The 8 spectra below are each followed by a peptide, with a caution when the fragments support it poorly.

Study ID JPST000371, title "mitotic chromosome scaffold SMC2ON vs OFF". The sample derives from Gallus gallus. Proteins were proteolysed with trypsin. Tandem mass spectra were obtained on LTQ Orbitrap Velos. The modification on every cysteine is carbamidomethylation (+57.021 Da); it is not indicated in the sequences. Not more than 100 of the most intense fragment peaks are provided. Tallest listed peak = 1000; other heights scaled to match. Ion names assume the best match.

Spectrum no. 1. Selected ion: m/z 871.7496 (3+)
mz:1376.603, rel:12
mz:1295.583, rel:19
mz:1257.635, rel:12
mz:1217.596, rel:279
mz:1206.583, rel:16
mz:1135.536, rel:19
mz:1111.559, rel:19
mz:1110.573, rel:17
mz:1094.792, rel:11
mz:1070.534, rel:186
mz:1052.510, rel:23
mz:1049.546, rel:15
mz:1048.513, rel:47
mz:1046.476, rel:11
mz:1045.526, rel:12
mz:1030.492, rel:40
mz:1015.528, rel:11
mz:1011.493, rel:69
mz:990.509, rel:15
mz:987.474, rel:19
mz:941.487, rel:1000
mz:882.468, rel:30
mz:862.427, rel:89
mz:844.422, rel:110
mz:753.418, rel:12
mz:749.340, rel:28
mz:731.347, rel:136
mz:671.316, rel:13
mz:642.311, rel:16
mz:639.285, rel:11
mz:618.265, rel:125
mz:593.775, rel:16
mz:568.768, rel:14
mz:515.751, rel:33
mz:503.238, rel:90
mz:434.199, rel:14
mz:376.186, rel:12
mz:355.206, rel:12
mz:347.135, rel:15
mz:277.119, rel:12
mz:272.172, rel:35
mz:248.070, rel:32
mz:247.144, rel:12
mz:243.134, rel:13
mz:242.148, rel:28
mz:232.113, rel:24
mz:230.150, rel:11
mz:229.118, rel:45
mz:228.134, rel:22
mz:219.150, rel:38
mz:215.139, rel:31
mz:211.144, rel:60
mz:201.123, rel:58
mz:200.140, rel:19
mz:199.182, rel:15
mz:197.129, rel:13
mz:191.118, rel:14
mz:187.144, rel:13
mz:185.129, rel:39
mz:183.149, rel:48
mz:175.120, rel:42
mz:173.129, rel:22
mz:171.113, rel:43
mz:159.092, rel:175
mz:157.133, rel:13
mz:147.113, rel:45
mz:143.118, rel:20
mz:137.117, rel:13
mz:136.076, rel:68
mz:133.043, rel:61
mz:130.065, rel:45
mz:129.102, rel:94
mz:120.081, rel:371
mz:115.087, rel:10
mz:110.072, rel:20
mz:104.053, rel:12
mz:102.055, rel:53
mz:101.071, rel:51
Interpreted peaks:
175.120,y1
272.172,y2
503.238,y4
618.265,y5
731.347,y6
844.422,y7
941.487,y8
1070.534,y9
1217.596,y10
1110.573,y18^2+
749.340,b6
862.427,b7
1048.513,b8
1135.536,b9
1295.583,b10
1052.510,y9-H2O
987.474,y16-NH3^2+
1030.492,b8-H2O
515.751,b8-H2O^2+
639.285,b10-H2O^2+
1376.603,b11-H2O
1046.476,b17-NH3^2+
102.055,a1
183.149,int(PL-CO)
201.123,int(LD-CO)
211.144,int(PL)
219.150,int(VF-CO)
229.118,int(LD)
230.150,int(KT)
242.148,int(QL)
247.144,int(VF)
248.070,int(SC)
277.119,int(FE)
347.135,int(SCV)
376.186,int(VFE)
101.071,imm. Q
120.081,imm. F
133.043,imm. C(cam)
159.092,imm. W
Peptide: EDFKTQLWSCVFEPLLDCAPR with an M+2 precursor
ID confidence: near certain

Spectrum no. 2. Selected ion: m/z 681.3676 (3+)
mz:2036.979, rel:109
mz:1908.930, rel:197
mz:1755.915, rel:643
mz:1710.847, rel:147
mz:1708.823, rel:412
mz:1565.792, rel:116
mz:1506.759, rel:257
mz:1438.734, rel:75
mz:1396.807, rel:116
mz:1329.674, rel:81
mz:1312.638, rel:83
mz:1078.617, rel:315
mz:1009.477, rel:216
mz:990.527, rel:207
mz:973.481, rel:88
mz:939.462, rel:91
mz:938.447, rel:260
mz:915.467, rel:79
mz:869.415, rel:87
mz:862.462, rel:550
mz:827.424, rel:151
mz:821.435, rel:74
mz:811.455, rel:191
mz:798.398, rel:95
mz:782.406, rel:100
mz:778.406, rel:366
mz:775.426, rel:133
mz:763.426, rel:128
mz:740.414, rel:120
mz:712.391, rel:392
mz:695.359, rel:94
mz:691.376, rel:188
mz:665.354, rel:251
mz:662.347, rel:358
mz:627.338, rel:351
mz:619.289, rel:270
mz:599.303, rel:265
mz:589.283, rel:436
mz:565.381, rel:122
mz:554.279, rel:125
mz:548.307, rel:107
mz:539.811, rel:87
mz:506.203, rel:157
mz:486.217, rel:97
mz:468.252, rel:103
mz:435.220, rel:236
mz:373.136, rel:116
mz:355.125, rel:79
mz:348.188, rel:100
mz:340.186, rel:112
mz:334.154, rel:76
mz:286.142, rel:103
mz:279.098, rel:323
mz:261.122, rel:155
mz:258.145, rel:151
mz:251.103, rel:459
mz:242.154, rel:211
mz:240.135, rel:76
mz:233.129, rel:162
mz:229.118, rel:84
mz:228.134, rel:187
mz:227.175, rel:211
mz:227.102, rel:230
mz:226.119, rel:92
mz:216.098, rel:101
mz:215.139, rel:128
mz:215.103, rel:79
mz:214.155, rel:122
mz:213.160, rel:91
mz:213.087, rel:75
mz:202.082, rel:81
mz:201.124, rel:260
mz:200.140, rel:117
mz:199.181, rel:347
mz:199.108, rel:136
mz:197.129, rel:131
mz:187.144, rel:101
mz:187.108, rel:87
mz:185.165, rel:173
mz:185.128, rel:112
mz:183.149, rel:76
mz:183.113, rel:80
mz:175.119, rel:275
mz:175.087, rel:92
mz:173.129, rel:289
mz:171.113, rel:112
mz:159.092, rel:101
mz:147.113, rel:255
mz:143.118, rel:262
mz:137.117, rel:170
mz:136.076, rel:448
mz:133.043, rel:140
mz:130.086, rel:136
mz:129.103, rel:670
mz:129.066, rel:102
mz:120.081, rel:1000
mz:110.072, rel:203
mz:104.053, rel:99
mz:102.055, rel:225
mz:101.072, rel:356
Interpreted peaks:
147.113,y1
348.188,y3
435.220,y4
548.307,y5
662.347,y6
775.426,y7
862.462,y8
990.527,y9
665.354,y12^2+
227.175,b2
599.303,b5
712.391,b6
129.103,y1-H2O
130.086,y1-NH3
695.359,b6-NH3
199.181,a2
101.072,imm. Q
102.055,imm. E
Peptide: IIEENIPELQSLNLSSNK with an M+1 precursor
ID confidence: near certain

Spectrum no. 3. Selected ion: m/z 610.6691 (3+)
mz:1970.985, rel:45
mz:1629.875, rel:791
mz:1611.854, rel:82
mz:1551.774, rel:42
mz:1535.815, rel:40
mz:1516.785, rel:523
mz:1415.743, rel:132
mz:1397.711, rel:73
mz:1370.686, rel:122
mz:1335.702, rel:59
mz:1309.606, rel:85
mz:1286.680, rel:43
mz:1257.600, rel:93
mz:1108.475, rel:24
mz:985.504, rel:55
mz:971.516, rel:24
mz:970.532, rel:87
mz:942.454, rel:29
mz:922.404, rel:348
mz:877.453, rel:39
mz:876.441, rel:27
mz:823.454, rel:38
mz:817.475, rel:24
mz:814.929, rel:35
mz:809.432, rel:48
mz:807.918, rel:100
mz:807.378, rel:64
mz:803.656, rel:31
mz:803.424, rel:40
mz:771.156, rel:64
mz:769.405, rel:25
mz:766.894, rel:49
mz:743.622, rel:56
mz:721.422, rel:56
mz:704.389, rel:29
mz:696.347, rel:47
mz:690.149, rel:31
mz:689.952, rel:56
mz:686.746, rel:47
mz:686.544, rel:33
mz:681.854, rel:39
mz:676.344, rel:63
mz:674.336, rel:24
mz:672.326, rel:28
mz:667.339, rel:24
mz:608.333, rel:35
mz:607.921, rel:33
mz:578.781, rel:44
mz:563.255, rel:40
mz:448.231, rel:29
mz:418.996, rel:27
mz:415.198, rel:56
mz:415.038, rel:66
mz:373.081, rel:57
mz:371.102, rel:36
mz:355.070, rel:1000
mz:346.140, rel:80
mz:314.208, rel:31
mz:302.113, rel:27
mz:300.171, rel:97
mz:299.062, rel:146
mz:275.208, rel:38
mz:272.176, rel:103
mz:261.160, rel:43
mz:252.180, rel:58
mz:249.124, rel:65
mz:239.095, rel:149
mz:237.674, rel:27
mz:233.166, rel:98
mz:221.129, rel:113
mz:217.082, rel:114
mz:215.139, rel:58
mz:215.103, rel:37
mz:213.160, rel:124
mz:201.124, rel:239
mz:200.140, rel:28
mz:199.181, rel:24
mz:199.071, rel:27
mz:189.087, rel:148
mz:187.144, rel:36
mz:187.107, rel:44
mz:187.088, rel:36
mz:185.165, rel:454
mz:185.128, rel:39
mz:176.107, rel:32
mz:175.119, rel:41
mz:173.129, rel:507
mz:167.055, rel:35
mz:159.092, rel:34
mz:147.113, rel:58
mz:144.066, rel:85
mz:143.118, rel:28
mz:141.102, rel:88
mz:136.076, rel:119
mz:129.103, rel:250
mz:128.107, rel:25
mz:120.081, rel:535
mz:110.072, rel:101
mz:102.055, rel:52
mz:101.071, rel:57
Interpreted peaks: -
Peptide: unidentified

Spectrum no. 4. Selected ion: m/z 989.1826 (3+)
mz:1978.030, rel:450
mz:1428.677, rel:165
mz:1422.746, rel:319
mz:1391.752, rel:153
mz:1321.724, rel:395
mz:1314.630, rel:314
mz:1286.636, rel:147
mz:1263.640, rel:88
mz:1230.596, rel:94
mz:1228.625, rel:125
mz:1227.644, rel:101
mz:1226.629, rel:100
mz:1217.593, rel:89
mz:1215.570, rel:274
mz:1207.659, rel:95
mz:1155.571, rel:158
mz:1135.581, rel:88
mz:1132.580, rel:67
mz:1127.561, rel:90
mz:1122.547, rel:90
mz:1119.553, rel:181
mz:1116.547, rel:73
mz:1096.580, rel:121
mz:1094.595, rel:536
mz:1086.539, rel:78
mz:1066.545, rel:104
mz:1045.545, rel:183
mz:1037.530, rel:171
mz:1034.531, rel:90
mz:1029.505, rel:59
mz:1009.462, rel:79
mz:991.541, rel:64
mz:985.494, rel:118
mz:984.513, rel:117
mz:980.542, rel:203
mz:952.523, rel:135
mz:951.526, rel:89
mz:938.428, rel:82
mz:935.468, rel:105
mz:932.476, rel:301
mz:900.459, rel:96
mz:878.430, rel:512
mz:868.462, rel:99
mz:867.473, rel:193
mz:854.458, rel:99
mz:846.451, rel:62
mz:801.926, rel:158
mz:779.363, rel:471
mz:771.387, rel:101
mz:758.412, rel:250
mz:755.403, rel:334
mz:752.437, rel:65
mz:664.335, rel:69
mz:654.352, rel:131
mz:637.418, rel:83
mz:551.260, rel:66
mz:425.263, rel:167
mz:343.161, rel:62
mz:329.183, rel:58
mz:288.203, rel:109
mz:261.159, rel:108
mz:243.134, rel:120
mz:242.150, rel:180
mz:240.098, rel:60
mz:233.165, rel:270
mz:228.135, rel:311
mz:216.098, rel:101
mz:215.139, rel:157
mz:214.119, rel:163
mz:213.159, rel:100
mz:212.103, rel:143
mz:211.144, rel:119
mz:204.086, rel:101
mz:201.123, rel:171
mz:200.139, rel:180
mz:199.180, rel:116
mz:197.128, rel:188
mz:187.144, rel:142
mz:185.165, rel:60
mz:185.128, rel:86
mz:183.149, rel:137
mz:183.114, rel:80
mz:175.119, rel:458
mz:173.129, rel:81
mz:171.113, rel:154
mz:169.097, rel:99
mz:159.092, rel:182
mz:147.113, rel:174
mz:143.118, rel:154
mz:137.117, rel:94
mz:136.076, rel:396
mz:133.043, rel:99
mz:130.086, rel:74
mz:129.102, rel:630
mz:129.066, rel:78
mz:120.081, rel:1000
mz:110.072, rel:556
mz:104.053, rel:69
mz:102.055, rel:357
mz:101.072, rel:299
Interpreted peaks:
175.119,y1
288.203,y2
425.263,y3
637.418,y5
752.437,y6
867.473,y7
980.542,y8
1094.595,y9
1207.659,y10
1321.724,y11
1422.746,y12
900.459,b8
1029.505,b9
1086.539,b10
1215.570,b11
1314.630,b12
1428.677,b13
771.387,b14^2+
935.468,b17^2+
1227.644,y21-NH3^2+
169.097,b2-NH3
1155.571,b21-NH3^2+
1286.636,a12
329.183,int(NLT)
343.161,int(EVN)
102.055,imm. E
110.072,imm. H
120.081,imm. F
136.076,imm. Y
Peptide: KGYGSIFFEGEVNLTNLNLDDIVHIR with an M+2 precursor
ID confidence: near certain

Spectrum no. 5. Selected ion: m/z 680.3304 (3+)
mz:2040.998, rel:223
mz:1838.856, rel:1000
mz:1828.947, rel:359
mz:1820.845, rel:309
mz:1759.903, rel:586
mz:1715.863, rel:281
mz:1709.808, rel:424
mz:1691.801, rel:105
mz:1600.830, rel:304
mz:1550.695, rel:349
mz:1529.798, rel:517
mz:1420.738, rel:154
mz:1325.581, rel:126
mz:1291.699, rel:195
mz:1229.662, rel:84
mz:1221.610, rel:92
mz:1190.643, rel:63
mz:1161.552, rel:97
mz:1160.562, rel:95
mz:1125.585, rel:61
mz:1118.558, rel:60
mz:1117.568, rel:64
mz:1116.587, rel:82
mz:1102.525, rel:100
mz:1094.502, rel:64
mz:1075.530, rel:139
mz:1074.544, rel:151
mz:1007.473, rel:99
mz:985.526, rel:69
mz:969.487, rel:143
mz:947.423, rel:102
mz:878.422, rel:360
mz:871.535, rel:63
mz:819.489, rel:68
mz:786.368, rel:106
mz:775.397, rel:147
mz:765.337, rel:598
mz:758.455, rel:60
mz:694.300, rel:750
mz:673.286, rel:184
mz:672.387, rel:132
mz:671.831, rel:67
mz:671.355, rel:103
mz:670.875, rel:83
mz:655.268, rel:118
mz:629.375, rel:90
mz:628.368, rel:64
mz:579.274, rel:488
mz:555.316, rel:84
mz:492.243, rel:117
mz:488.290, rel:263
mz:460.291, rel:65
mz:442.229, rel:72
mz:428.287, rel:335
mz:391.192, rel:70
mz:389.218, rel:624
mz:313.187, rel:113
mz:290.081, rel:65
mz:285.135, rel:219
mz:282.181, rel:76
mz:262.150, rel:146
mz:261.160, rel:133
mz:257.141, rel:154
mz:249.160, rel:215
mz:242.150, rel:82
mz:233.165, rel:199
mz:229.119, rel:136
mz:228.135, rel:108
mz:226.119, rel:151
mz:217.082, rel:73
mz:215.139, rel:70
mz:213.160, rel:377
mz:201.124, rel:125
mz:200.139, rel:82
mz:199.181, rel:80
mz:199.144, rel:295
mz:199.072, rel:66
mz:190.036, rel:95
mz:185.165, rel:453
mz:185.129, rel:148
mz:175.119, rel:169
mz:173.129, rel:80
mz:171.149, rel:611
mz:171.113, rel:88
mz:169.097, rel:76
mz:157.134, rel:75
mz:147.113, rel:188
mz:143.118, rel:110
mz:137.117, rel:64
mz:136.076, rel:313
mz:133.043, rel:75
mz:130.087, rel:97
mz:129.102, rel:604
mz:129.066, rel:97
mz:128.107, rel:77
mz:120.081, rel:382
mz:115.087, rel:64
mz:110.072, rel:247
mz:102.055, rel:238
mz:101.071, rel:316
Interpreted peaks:
175.119,y1
262.150,y2
391.192,y3
492.243,y4
579.274,y5
694.300,y6
765.337,y7
878.422,y8
1007.473,y9
1094.502,y10
1325.581,y13
1550.695,y15
261.160,b2
389.218,b3
488.290,b4
1160.562,b11
233.165,a2
460.291,a4
101.071,imm. Q
102.055,imm. E
120.081,imm. F
Peptide: FLQVPQSGSSELADSTESR with an M+1 precursor
ID confidence: near certain

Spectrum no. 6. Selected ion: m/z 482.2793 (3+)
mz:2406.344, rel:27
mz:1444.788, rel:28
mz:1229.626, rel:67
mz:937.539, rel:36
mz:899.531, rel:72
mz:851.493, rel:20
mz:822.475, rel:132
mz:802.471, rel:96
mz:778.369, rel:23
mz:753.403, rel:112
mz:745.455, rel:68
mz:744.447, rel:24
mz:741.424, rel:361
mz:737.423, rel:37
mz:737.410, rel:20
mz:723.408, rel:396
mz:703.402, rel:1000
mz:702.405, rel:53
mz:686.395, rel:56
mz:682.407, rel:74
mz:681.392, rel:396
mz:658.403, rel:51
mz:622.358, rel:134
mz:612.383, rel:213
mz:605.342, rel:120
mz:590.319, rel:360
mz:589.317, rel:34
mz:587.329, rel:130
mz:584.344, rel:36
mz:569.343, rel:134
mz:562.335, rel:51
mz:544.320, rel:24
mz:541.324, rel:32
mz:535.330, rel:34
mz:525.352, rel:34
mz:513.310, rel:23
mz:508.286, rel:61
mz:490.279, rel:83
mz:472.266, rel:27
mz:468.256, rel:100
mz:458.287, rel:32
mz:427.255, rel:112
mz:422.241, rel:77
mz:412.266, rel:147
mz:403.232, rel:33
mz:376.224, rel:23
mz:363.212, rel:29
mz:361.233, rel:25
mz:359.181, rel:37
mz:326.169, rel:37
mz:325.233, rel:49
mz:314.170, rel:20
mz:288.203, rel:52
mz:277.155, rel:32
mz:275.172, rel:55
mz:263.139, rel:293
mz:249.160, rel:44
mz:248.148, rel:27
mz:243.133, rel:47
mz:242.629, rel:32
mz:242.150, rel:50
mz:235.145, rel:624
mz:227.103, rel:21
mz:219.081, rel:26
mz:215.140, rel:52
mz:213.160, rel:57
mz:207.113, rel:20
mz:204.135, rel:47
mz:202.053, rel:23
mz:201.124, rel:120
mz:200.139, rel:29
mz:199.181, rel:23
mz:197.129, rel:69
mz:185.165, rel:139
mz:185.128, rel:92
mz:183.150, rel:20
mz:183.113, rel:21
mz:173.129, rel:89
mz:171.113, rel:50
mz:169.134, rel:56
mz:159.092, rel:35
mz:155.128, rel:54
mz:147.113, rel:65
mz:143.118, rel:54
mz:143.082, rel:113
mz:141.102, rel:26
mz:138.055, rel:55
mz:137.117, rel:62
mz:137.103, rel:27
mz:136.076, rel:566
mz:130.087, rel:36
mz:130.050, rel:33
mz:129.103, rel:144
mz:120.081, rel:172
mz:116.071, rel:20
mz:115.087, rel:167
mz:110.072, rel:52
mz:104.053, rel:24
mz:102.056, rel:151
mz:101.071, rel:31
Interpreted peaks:
155.128,y1
325.233,y3
412.266,y4
525.352,y5
612.383,y6
741.424,y7
937.539,y9
658.403,y12^2+
508.286,b4
605.342,b5
589.317,b11^2+
137.117,y1-H2O
723.408,y7-H2O
822.475,y8-H2O
248.148,b2-H2O
361.233,b3-H2O
490.279,b4-H2O
587.329,b5-H2O
686.395,b6-H2O
102.056,a1
Peptide: EK(+8.01)LEPVESLSGIK(+8.01)
ID confidence: near certain

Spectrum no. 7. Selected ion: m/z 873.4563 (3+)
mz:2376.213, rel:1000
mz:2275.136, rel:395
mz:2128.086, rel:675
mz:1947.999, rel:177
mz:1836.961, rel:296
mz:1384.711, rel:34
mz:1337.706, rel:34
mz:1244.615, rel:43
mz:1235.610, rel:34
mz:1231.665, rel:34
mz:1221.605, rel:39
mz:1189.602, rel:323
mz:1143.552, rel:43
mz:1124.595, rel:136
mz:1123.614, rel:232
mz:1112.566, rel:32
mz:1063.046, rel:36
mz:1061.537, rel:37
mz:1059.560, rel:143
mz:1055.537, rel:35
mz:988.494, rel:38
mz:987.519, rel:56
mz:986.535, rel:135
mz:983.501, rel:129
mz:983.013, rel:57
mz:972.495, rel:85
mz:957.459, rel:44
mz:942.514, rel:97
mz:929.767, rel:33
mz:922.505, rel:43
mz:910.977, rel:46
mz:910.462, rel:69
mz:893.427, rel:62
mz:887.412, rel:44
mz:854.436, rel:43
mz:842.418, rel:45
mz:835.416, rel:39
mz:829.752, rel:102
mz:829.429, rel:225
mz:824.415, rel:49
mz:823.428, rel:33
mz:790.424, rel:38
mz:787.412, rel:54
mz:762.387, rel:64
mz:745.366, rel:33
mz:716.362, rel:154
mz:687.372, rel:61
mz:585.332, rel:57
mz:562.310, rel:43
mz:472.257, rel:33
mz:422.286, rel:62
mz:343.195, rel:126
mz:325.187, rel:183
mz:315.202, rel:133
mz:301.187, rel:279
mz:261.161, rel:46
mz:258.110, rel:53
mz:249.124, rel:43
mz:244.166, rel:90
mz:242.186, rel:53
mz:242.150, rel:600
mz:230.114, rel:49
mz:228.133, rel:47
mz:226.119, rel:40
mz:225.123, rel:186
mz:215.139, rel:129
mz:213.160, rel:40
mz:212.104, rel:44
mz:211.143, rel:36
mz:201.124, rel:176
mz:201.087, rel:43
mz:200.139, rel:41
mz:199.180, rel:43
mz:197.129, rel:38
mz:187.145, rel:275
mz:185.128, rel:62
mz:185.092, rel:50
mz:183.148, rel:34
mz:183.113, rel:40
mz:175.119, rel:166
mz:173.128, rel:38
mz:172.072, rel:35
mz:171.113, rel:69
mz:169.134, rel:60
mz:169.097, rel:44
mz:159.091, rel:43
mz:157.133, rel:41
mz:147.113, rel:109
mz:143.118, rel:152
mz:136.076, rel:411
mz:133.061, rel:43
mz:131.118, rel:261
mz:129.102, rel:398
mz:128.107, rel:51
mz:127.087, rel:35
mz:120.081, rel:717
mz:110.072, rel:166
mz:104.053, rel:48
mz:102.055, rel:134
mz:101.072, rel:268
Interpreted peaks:
147.113,y1
244.166,y2
301.187,y3
687.372,y7
986.535,y10
1123.614,y11
562.310,y11^2+
790.424,y15^2+
1836.961,y17
983.013,y18^2+
2128.086,y19
2275.136,y20
2376.213,y21
242.150,b2
343.195,b3
129.102,y1-H2O
910.462,y17-NH3^2+
1947.999,y18-NH3
1055.537,y19-H2O^2+
225.123,b2-NH3
325.187,b3-H2O
472.257,b4-H2O
315.202,a3
157.133,int(LA-CO)
173.128,int(SL-CO)
183.113,int(SL-H2O)
185.128,int(LA)
187.145,int(TI-CO)
197.129,int(TI-H2O)
201.124,int(SL)
212.104,int(QT-H2O)
213.160,int(LV)
215.139,int(TI)
230.114,int(QT)
249.124,int(TF)
258.110,int(QE)
101.072,imm. Q
102.055,imm. E
110.072,imm. H
120.081,imm. F
136.076,imm. Y
Peptide: IQTFYQQELETIHSLVSLADGPK with an M+1 precursor
ID confidence: near certain

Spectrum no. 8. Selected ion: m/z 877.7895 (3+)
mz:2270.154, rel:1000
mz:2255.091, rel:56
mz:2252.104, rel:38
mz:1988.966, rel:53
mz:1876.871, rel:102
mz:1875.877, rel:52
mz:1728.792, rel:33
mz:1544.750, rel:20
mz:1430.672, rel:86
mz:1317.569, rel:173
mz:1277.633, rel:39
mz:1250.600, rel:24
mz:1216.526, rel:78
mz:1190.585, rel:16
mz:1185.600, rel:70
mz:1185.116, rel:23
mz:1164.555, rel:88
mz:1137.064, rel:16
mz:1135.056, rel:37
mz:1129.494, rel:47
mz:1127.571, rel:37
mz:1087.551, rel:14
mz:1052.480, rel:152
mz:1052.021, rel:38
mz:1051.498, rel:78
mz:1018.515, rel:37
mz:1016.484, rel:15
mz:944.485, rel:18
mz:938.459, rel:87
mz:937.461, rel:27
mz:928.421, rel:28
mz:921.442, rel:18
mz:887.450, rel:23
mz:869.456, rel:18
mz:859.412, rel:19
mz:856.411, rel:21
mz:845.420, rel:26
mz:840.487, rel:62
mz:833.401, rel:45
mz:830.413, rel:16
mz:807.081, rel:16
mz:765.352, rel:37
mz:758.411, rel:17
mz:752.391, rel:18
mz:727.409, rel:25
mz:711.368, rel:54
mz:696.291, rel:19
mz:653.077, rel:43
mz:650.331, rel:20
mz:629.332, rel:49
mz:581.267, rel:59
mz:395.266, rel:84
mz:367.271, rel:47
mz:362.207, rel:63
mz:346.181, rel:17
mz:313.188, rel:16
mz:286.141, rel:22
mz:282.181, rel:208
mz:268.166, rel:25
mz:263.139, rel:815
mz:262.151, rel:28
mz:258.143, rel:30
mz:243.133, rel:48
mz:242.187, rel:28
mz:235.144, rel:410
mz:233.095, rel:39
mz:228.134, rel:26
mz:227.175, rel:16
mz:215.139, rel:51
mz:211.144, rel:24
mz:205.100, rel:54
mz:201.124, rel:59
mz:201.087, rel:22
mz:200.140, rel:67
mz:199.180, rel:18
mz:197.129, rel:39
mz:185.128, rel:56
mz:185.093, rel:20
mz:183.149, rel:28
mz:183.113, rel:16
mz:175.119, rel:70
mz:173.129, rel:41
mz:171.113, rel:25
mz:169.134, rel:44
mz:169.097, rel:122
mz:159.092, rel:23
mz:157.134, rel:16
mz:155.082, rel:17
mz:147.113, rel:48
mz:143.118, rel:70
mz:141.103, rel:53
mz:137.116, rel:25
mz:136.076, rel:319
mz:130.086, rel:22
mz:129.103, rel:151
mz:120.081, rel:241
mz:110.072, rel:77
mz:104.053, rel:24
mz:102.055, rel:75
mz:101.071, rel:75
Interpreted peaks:
650.331,y5
765.352,y6
928.421,y7
1129.494,y9
1216.526,y10
1317.569,y11
1430.672,y12
1728.792,y15
1875.877,y16
938.459,y16^2+
1988.966,y17
2270.154,y20
1185.116,y21^2+
263.139,b2
362.207,b3
137.116,y1-H2O
856.411,y15-NH3^2+
2252.104,y20-H2O
235.144,a2
141.103,int(PA-CO)
157.134,int(AL-CO)
169.097,int(PA)
169.134,int(VP-CO)
185.128,int(AL)
197.129,int(VP)
199.180,int(LI-CO)
215.139,int(LT)
227.175,int(LI)
268.166,int(VPA)
282.181,int(PAL)
395.266,int(PALI)
101.071,imm. Q
102.055,imm. E
120.081,imm. F
136.076,imm. Y
1876.871,y16 isotope
Peptide: VYVPALIFGQLLTSSNYDDDEK(+8.01)K(+8.01)
ID confidence: near certain